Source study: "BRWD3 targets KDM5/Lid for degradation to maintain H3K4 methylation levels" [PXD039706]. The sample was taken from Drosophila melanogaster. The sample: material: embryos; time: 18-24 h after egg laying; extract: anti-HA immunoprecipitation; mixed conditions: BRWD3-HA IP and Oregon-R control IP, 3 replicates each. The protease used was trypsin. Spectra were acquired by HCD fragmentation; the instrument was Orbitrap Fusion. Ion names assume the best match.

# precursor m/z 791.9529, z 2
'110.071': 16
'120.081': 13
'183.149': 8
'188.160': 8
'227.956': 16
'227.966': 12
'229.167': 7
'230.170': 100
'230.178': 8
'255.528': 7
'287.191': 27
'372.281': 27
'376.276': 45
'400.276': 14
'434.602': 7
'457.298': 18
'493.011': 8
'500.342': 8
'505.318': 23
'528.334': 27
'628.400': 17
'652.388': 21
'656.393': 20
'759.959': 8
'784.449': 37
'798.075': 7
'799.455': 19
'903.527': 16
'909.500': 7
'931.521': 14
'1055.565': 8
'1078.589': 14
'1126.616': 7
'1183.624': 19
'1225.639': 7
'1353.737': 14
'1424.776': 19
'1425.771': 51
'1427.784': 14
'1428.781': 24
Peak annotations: 376.28 (y1 +K[TMT6plex]) | 505.32 (y2 +E) | 652.39 (y3 +F) | 799.46 (y4 +F) | 1055.57 (y6 +QQ) | 1126.62 (y7 +A) | 1183.62 (y8 +G) | 287.19 (b1 +[TMT6plex]-G) | 400.28 (b2 +I) | 457.30 (b3 +G) | 528.33 (b4 +A) | 656.39 (b5 +Q) | 784.45 (b6 +Q) | 931.52 (b7 +F) | 1078.59 (b8 +F) | 909.50 (y5-H2O) | 372.28 (a2) | 500.34 (a4) | 628.40 (a5) | 903.53 (a7) | 120.08 (F immonium) | 230.17 (cleaved tag)
Proposed sequence: [TMT6plex]-GIGAQQFFEK[TMT6plex] - 0.99
Mods: a TMT 6/10/11-plex tag on the N-terminus and a TMT 6/10/11-plex tag on K10
Chemical formula: C68[13C]8H117N15[15N]2O19
Theoretical neutral mass: 1581.8921 Da
Matched intensity: 68%
Backbone bonds with an ion: 9 of 9
From protein: ATP synthase subunit gamma, mitochondrial (ATPsyngamma, O01666)
Precursor neutral mass: 1581.891 Da